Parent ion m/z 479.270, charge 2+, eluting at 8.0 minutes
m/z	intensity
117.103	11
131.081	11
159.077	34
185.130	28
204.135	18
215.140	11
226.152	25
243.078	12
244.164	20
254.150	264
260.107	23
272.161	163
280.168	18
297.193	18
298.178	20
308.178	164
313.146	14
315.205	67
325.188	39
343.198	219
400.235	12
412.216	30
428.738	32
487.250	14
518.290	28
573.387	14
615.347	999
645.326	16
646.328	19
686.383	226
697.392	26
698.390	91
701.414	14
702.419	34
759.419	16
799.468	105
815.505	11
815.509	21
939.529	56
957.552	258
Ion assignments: [(204.135, "y2 +GK"), (518.290, "y6"), (615.347, "y7 +P"), (308.178, "y7++"), (686.383, "y8 +A"), (799.468, "y9 +L"), (400.235, "y9++"), (159.077, "b2 +GT"), (272.161, "b3 +L"), (343.198, "b4 +A"), (254.150, "b3-H2O"), (325.188, "b4-H2O"), (131.081, "a2"), (244.164, "a3"), (315.205, "a4"), (185.130, "int. LA"), (215.140, "int. TL"), (412.216, "int. PGSAV")]
Peptide call: GTLAPGSAVGK
Est. probability: 0.99
Other contenders: none
PTMs: none
Monoisotopic mass: 956.5291 Da
Matched intensity: 76%
Bonds covered: 5 of 10
Observed mass: 956.525 Da

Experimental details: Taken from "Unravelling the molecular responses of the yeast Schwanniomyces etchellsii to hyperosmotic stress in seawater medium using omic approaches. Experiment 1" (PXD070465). The sample: organism: Schwanniomyces etchellsii; strain: CECT 11406; material: yeast cells. The digest was prepared with trypsin. Spectra were acquired on TripleTOF 6600+.